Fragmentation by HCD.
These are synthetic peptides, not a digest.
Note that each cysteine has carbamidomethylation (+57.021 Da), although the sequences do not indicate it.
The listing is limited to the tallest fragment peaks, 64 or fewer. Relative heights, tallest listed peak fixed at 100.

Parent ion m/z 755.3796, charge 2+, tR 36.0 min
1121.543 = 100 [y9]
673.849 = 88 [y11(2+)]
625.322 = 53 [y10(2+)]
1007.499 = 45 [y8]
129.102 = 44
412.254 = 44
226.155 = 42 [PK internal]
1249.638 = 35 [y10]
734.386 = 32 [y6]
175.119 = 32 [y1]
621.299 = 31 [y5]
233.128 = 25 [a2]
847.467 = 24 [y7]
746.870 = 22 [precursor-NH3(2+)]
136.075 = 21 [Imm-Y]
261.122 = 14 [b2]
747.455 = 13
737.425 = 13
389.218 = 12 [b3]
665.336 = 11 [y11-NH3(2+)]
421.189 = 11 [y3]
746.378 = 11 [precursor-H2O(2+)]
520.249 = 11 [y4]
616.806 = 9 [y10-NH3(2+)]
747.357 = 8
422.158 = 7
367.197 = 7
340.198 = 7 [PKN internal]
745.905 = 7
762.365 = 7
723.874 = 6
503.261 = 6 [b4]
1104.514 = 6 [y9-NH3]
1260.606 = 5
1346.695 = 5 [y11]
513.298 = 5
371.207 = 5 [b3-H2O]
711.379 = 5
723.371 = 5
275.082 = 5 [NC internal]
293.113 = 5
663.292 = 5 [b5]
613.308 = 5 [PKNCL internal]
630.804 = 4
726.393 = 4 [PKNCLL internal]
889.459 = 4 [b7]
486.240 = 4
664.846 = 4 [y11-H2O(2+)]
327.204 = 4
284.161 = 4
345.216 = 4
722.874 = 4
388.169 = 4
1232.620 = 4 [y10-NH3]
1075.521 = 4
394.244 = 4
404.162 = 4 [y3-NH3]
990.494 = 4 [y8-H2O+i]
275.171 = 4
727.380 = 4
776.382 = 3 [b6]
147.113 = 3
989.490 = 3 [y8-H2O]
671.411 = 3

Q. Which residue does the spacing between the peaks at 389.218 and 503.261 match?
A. The observed gap, 114.043, agrees with the residue mass of asparagine (N), 114.043.

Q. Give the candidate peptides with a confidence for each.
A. YPKNCLLTVMDR
Chance of being right: 0.99
Next best: none in contention

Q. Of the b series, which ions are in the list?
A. b2, b3, b4, b5, b6 and b7.

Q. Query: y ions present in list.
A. y1, y3, y4, y5, y6, y7, y8, y9, y10 and y11.

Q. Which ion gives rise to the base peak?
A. Ion: y9. m/z: 1121.543. Corresponds to the last 9 residues (NCLLTVMDR), charge 1+.